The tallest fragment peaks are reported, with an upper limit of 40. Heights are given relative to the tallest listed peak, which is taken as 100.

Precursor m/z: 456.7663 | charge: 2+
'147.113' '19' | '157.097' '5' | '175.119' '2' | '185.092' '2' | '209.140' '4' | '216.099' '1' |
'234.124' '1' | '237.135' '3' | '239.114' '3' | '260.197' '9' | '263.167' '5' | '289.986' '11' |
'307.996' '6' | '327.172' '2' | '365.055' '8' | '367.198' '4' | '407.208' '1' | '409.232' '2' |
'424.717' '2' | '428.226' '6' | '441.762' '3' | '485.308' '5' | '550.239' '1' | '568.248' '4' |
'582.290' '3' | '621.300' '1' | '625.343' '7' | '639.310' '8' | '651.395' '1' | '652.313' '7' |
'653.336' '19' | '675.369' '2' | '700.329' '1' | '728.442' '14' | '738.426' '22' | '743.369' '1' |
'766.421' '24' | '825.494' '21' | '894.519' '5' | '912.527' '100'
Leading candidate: SPSRPGALK
How sure: 0.99
Modifications: none | Molecular formula: C39H69N13O12 | Share of listed intensity explained: 74% | Bonds covered: 5 of 8
Fragment annotation:
- 147.11: y1
- 157.10: a2
- 185.09: b2
- 260.20: y2
- 327.17: b7²⁺
- 428.23: b4
- 485.31: y5
- 625.34: a7
- 653.34: b7
- 728.44: y7
- 738.43: a8
- 766.42: b8
- 825.49: y8
- 912.53: p

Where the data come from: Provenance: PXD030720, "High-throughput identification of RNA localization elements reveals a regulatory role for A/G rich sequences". The sample material stems from Mus musculus. The sample: material: RNA pull-down eluate from differentiated neuronal cell lysate; extract: desthiobiotinylated RNA affinity purification. Digestion was done with trypsin. Which instrument? Q Exactive HF. Where isotope peaks gave a fragment's charge, it was converted to its singly charged m/z.